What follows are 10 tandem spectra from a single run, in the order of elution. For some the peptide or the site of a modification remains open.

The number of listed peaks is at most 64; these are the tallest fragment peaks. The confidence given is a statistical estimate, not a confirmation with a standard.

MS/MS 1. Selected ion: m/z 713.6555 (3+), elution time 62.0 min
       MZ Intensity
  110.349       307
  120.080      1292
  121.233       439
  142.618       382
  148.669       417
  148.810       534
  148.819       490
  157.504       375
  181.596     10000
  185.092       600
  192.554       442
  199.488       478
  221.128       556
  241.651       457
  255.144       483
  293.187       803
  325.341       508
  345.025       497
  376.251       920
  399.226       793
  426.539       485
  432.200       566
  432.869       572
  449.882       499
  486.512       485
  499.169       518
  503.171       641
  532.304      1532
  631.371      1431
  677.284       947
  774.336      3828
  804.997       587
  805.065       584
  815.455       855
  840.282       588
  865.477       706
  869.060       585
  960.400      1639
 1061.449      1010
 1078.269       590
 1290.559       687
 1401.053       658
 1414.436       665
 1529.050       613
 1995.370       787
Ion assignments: 432.20 y3; 677.28 y5; 774.34 y6; 960.40 y8; 1061.45 y9; 376.25 b1; 255.14 y2-NH3; 532.30 b3-H3PO4; 631.37 b4-H3PO4; 503.17 internal-PNMC[Carbamidomethyl]; 120.08 immonium F
Call: [TMTpro]-ASS[Phospho]VTTFTGEPNMC[Carbamidomethyl]PR
Match confidence: low, 50%
Also possible: [TMTpro]-AS[Phospho]SVTTFTGEPNMC[Carbamidomethyl]PR - very low, 35%; [TMTpro]-ASSVT[Phospho]TFTGEPNMC[Carbamidomethyl]PR - very low, 10%; [TMTpro]-ASSVTT[Phospho]FTGEPNMC[Carbamidomethyl]PR - very low, 5%
Same sequence; the site is what is uncertain.

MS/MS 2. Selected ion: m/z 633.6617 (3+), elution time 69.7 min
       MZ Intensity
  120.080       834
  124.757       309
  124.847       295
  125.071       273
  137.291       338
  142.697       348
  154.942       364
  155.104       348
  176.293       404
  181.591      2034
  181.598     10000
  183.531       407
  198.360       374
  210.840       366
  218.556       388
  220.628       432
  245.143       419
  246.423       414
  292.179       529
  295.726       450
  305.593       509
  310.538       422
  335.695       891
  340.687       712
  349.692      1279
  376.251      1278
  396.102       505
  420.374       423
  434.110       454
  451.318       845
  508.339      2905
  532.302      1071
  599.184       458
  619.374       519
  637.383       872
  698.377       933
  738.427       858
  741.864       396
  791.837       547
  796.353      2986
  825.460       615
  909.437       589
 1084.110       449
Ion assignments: 451.32 y1; 508.34 y2; 637.38 y3; 738.43 y4; 825.46 y5; 376.25 b1; 619.37 y3-H2O; 532.30 b3-H3PO4; 796.35 b5-H2O; 909.44 b6-H2O; 120.08 immonium F
Call: [TMTpro]-AS[Phospho]SPSLFSTEGK[TMTpro]
Match confidence: high, 90%

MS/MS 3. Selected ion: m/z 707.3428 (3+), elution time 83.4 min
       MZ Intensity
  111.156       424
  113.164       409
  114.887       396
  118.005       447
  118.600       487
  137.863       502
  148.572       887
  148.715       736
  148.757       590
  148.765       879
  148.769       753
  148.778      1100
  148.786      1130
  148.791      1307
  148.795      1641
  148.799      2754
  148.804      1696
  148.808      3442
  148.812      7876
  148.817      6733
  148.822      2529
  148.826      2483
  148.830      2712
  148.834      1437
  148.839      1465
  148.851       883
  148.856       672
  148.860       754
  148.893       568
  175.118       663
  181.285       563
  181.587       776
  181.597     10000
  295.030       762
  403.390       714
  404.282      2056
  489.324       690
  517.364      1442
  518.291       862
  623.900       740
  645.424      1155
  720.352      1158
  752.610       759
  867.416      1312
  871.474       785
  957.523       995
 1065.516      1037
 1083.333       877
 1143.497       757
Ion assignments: 175.12 y1; 518.29 y4; 720.35 y6; 867.42 y7; 1065.52 y9; 404.28 b1; 517.36 b2; 645.42 b3; 871.47 b5-NH3; 957.52 b6-H3PO4
Call: [TMTpro]-VLQENS[Phospho]PTFSDLTER
Match confidence: very high, 98%

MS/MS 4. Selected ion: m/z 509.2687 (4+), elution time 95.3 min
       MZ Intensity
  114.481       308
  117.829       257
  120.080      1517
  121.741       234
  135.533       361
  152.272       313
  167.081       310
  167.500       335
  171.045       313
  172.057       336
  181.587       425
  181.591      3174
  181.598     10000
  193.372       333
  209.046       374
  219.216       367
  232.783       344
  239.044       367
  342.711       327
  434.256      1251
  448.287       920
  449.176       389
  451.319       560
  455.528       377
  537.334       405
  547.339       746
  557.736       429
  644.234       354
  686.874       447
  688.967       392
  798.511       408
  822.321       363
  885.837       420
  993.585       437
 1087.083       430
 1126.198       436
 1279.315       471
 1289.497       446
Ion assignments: 451.32 y1; 798.51 y4; 448.29 y5 2+; 434.26 b1; 547.34 b2; 120.08 immonium F
Call: [TMTpro]-ELFDYS[Phospho]PPLHK[TMTpro]
Match confidence: moderate, 80%
Also possible: [TMTpro]-ELFDY[Phospho]SPPLHK[TMTpro] - very low, 15%
Same sequence; the site is what is uncertain.

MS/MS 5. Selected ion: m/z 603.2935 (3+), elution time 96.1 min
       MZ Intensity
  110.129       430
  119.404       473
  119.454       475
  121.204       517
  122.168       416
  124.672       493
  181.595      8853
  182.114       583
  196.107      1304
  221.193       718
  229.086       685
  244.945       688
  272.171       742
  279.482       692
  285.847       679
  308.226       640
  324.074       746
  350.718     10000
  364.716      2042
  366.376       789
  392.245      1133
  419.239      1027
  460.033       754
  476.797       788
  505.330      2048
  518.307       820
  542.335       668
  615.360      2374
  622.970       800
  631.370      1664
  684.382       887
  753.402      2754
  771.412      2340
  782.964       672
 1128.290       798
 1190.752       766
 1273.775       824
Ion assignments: 272.17 y2; 392.25 b1; 505.33 b2; 771.41 b4
Call: [TMTpro]-SLVS[Phospho]MFC[Carbamidomethyl]GRNPR
Match confidence: high, 90%

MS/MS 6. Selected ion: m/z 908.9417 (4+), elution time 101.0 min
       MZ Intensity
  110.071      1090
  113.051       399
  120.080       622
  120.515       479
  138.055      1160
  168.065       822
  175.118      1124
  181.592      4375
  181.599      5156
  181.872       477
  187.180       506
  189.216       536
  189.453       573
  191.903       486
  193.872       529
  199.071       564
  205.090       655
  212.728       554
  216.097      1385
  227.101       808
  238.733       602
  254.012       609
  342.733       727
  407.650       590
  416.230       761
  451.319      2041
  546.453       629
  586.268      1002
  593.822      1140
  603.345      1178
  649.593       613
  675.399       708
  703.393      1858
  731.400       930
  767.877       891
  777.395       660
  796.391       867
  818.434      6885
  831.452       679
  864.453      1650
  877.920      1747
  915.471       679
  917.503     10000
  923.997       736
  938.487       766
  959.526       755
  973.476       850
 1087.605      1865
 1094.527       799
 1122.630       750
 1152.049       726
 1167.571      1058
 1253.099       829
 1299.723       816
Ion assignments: 175.12 y1; 603.35 y5; 731.40 y6; 818.43 y7; 917.50 y8; 1087.61 y10; 767.88 b10 2+; 796.39 b11 2+; 877.92 b12 2+; 1094.53 b16 2+; 703.39 b4-H3PO4; 831.45 b5-H3PO4; 1299.72 b9-H3PO4; 864.45 b13-H3PO4 2+; 1167.57 b18-H3PO4 2+; 1253.10 b20-H3PO4 2+; 216.10 internal-SQ; 110.07 immonium H; 120.08 immonium F
Call: [TMTpro]-SES[Phospho]LQQNLLHGYAFSQDENGIVSQSEVIR
Match confidence: low, 55%
Also possible: [TMTpro]-S[Phospho]ESLQQNLLHGYAFSQDENGIVSQSEVIR - low, 40%
Same sequence; the site is what is uncertain.

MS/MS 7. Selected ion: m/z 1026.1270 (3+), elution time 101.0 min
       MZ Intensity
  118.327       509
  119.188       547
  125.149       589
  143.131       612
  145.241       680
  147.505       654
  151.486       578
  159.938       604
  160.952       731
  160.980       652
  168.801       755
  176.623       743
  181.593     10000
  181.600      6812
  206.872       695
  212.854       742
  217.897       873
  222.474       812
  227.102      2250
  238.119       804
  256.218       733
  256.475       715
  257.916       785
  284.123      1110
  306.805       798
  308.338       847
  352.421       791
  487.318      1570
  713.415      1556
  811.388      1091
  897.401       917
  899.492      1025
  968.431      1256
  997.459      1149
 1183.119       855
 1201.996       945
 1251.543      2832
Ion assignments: 897.40 y7; 968.43 y8; 1251.54 y11; 811.39 b4; 997.46 b5; 487.32 b2-H3PO4; 713.42 b4-H3PO4; 899.49 b5-H3PO4; 284.12 internal-PGE
Call: [TMTpro]-LS[Phospho]PEWGPTEAPEFPGEAVSEDEYR
Match confidence: high, 90%

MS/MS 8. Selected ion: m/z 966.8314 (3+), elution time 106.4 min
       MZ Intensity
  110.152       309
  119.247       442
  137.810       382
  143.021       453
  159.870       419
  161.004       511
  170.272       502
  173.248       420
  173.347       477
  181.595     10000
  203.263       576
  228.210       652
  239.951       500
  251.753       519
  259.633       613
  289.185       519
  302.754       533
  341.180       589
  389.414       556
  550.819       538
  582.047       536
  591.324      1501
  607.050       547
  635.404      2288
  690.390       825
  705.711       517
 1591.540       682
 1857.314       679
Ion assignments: 635.40 y3; 341.18 b3; 591.32 b5; 690.39 b6
Call: [Acetyl]-AQVLHVPAPFPGTPGQAS[Phospho]PAAFPSK[TMTpro]
Match confidence: low, 45%
Also possible: [Acetyl]-AQVLHVPAPFPGT[Phospho]PGQASPAAFPSK[TMTpro] - very low, 10%; something unlisted - low, 45%
Same sequence; the site is what is uncertain.

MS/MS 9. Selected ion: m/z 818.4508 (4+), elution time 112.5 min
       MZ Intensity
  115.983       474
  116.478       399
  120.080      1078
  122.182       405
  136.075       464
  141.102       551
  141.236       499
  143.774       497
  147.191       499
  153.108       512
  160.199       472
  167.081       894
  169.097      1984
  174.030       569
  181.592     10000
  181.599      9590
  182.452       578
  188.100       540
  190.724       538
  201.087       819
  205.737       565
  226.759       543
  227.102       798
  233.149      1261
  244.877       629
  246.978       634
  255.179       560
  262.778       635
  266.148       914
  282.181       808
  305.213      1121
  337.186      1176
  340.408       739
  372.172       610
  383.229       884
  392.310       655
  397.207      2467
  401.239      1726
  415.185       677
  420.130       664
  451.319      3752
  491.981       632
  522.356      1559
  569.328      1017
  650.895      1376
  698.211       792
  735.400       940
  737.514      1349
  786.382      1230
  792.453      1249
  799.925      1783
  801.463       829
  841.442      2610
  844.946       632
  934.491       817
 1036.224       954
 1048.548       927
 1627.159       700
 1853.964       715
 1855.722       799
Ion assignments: 233.15 y2; 401.24 y4; 569.33 y6; 737.51 b1; 735.40 b8 2+; 799.93 b9 2+; 934.49 b12 2+; 1048.55 b14 2+; 383.23 y4-H2O; 650.90 b7-H3PO4 2+; 801.46 b10-H3PO4 2+; 841.44 b10-H2O 2+; 266.15 internal-PAP; 282.18 internal-PAL; 337.19 internal-PAPA; 397.21 internal-PALD; 305.21 cleaved tag
Call: [TMTpro]-K[TMTpro]PS[Phospho]PTQAAETPALDLPLPSVPAPATL
Match confidence: moderate, 80%
Also possible: [TMTpro]-K[TMTpro]PSPT[Phospho]QAAETPALDLPLPSVPAPATL - very low, 10%
Same sequence; the site is what is uncertain.

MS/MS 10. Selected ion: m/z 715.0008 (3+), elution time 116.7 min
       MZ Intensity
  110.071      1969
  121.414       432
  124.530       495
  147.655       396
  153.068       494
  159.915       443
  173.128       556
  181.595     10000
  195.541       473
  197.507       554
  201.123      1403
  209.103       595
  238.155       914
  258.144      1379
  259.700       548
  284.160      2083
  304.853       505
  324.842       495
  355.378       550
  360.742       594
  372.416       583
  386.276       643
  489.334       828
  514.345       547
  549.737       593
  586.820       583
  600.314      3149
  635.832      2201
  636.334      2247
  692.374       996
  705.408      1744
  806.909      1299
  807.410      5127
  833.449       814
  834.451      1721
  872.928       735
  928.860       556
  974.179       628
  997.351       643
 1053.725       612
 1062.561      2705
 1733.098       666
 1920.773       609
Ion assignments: 489.33 b2; 705.41 b4; 834.45 b5; 1062.56 b7; 600.31 b8 2+; 635.83 b9 2+; 692.37 b10 2+; 806.91 b12 2+; 201.12 y2-H3PO4; 110.07 immonium H; 636.33 b9 2+ M+1
Call: [TMTpro]-AISEELDHALNDMTS[Phospho]I
Match confidence: high, 90%
Also possible: [TMTpro]-AISEELDHALNDMT[Phospho]SI - very low, 10%
Same sequence; the site is what is uncertain.

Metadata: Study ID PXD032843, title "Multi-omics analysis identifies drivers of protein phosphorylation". Taxon: Mus musculus. Sample details: strain: Collaborative Cross strains (mixed in multiplex); material: heart; treatment: fasted 6 hours; extract: Fe-NTA phosphopeptide enrichment; multiplexed samples: male and female mice of 58 Collaborative Cross strains plus pooled reference. The proteins underwent trypsin digestion. MS/MS fragmentation: HCD.